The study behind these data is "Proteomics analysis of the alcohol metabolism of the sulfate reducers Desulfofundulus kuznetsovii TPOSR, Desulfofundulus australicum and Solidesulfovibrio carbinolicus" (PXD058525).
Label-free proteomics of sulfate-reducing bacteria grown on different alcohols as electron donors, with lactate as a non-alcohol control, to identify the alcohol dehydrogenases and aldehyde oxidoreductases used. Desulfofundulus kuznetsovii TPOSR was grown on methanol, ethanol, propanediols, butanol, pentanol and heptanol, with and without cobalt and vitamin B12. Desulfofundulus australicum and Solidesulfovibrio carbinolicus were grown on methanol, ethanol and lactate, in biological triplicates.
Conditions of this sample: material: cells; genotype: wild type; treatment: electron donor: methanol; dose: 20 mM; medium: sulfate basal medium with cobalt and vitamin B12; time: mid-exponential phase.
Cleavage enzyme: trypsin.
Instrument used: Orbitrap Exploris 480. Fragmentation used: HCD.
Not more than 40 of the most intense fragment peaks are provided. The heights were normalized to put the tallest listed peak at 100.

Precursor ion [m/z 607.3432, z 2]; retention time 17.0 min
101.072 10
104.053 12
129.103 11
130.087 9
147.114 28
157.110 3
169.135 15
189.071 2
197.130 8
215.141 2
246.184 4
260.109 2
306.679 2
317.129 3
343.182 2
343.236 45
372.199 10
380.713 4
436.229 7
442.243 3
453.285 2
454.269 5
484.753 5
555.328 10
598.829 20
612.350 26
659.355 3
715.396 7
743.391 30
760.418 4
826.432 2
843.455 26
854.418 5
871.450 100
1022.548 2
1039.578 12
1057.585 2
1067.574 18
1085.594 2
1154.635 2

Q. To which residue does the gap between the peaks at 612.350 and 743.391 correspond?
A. The gap comes to 131.041. The residue that fits is methionine (M), residue mass 131.040.

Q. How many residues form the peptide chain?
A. Residue count: 11.

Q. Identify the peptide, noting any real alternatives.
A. RGEVLGMQPVK (very strong)

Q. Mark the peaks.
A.
101.072,imm Q
104.053,imm M
129.103,y1-H2O
130.087,y1-NH3
147.114,y1
169.135,int. PV-CO
189.071,int. GM
197.130,int. PV
246.184,y2
260.109,int. MQ
306.679,b6²⁺
317.129,int. GMQ
343.236,y3
372.199,b7²⁺
436.229,b8²⁺
442.243,b4
453.285,y4-H2O
454.269,y4-NH3
484.753,b9²⁺
555.328,b5
598.829,precursor-NH3²⁺
612.350,b6
659.355,y6
715.396,a7
743.391,b7
843.455,a8
854.418,b8-NH3
871.450,b8
1039.578,a10
1057.585,y10
1067.574,b10